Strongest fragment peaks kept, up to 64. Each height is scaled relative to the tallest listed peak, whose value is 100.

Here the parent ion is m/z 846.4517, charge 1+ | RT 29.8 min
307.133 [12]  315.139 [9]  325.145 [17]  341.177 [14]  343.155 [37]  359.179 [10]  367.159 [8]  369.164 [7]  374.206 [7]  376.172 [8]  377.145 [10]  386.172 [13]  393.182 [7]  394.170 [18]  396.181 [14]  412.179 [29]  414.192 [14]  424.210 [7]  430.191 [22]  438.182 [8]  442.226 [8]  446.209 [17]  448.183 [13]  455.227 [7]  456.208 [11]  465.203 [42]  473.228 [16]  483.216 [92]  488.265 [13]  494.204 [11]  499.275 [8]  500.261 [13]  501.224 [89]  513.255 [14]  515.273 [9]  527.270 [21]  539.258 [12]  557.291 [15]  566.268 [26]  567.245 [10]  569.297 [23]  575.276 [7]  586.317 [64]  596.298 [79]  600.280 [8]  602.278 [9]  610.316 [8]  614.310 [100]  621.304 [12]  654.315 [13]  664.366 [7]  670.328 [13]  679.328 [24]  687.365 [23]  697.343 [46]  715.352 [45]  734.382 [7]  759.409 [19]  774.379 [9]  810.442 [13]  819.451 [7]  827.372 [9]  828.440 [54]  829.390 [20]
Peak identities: 759.41 [y8] | 343.16 [b4] | 430.19 [b5 +S] | 501.22 [b6 +A] | 614.31 [b7 +L] | 715.35 [b8 +T] | 325.15 [b4-18] | 412.18 [b5-18] | 483.22 [b6-18] | 596.30 [b7-18] | 697.34 [b8-18] | 473.23 [a6] | 586.32 [a7] | 687.37 [a8] | 828.44 [precursor-18] | 414.19 [internal PSASA] | 527.27 [internal PSASAL]
Candidate peptides:
#1 SPSASALTL [99%]
Mass error: -5.9 ppm
Matched intensity: 57%
Bond coverage: 6 of 8
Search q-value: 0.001
From protein: Helicase SRCAP (SRCAP, Q6ZRS2)
Organism: Homo sapiens
Observed mass: 845.444 Da

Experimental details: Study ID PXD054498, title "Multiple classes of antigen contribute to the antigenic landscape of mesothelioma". Sample source (organism): Homo sapiens. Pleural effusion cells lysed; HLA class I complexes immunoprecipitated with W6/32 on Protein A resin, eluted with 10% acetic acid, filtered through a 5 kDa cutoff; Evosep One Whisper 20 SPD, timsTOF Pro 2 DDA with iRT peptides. Sample details: material: pleural effusion cells; clinical group: epithelioid malignant pleural mesothelioma; extract: HLA class I peptides (W6/32 immunoprecipitation). The analysis was done without digesting the sample with a protease. Instrument of acquisition: Bruker Daltonics timsTOF series.